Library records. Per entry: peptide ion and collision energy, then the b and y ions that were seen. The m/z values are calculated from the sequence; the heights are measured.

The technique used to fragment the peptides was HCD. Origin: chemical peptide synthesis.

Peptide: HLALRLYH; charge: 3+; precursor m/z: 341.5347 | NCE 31
156.077 100 y1
251.150 31 b2
296.190 31 b5++
319.140 11 y2
322.187 14 b3
351.208 4 y5++
352.732 3 b6++
386.727 12 y6++
432.224 3 y3
434.264 4 b7++
435.271 4 b4
443.269 11 y7++
588.325 5 y4
591.373 3 b5
701.409 14 y5
704.457 3 b6
772.446 26 y6

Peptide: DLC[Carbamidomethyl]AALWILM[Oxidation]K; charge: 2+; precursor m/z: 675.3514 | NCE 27
147.113 19 y1
229.118 43 b2
294.148 42 y2
389.149 64 b3
407.232 58 y3
460.186 32 b4
520.316 53 y4
531.223 53 b5
561.296 58 y9++
617.838 2 y10++
644.307 24 b6
706.396 100 y5
819.480 78 y6
830.387 16 b7
890.517 93 y7
943.471 9 b8
961.554 88 y8
1056.555 4 b9
1121.585 50 y9
1203.590 2 b10

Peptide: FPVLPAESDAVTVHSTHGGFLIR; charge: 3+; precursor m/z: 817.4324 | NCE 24
175.119 1 y1
245.128 7 b2
344.197 15 b3
457.281 24 b4
562.802 3 y10++
662.398 2 y6
662.860 1 y12++
732.380 2 b14++
747.912 3 y14++
775.896 2 b15++
799.457 2 y7
805.426 1 y15++
848.942 3 y16++
900.505 2 y8
913.463 2 y17++
948.982 3 y18++
987.537 3 y9
997.508 100 y19++
1054.050 14 y20++
1103.584 9 y21++
1124.596 4 y10
1324.712 2 y12

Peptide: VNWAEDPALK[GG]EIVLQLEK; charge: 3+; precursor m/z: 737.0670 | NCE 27
147.113 11 y1
214.119 55 b2
276.155 7 y2
389.239 13 y3
400.198 16 b3
471.235 10 b4
486.292 4 y8++
517.298 14 y4
607.361 23 y9++
630.382 28 y5
663.903 18 y10++
715.305 5 b6
729.451 38 y6
747.948 96 y12++
805.462 23 y13++
842.535 19 y7
869.983 37 y14++
905.501 60 y15++
971.577 32 y8
996.479 6 b9
998.541 100 y16++
1055.563 16 y17++
1213.715 17 y9
1494.889 8 y12

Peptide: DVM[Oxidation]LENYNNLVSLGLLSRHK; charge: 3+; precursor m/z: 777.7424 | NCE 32
147.113 25 y1
215.103 36 b2
284.172 9 y2
362.138 96 b3
475.222 11 b4
505.809 10 y9++
527.305 22 y4
555.343 9 y10++
640.389 27 y5
668.907 9 y12++
725.928 15 y13++
807.460 29 y14++
810.494 56 y7
864.481 39 y15++
923.578 15 y8
929.003 50 y16++
985.545 56 y17++
1010.611 100 y9
1059.062 11 y18++
1109.679 48 y10
1222.763 15 y11
1336.806 9 y12
1450.849 10 y13

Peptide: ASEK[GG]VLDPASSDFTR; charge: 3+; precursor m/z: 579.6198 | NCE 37
159.076 8 b2
175.119 15 y1
276.167 5 y2
288.119 1 b3
315.166 4 b5++
423.235 41 y3
440.712 11 y8++
530.257 10 b4
538.262 16 y4
625.294 28 y5
629.325 14 b5
712.326 100 y6
742.409 5 b6
783.363 48 y7
857.436 9 b7
880.416 57 y8
995.443 6 y9
1108.527 3 y10

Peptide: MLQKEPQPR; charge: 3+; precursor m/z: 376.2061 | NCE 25
175.119 5 y1
245.132 17 b2
249.145 17 y4++
272.172 40 y2
364.194 1 b6++
373.190 3 b3
377.714 30 y6++
400.230 6 y3
441.743 27 y7++
497.283 100 y4
498.285 95 y8++
626.326 35 y5
630.328 4 b5
754.421 29 y6

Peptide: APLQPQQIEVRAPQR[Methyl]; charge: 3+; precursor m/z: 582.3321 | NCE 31
169.097 7 b2
282.181 4 b3
370.730 4 y6++
410.240 6 b4
435.251 1 y7++
555.823 2 y9++
619.852 3 y10++
668.378 100 y11++
732.408 20 y12++
788.950 20 y13++
837.476 2 y14++

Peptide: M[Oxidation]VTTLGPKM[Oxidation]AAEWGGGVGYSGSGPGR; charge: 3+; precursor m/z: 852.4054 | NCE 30
175.119 5 y1
232.140 3 y2
247.111 18 b2
329.193 4 y3
348.159 8 b3
386.215 11 y4
449.206 4 b4
530.268 23 y6
562.291 4 b5
617.300 36 y7
619.312 4 b6
631.810 4 b12++
647.302 3 y14++
724.849 5 b13++
753.360 4 b14++
780.363 25 y8
781.871 4 b15++
810.381 9 b16++
837.385 100 y9
888.426 10 b18++
936.453 10 y10
993.475 12 y11
1050.496 30 y12
1107.518 53 y13
1262.612 11 b12
1293.597 10 y14

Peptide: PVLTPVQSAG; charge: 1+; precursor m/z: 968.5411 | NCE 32
147.076 5 y2
197.128 63 b2
310.213 46 b3
362.167 29 y4
411.260 61 b4
461.235 4 y5
508.313 16 b5
558.288 100 y6
607.381 16 b6
659.336 28 y7
735.440 12 b7
772.420 4 y8
822.472 9 b8
893.509 4 b9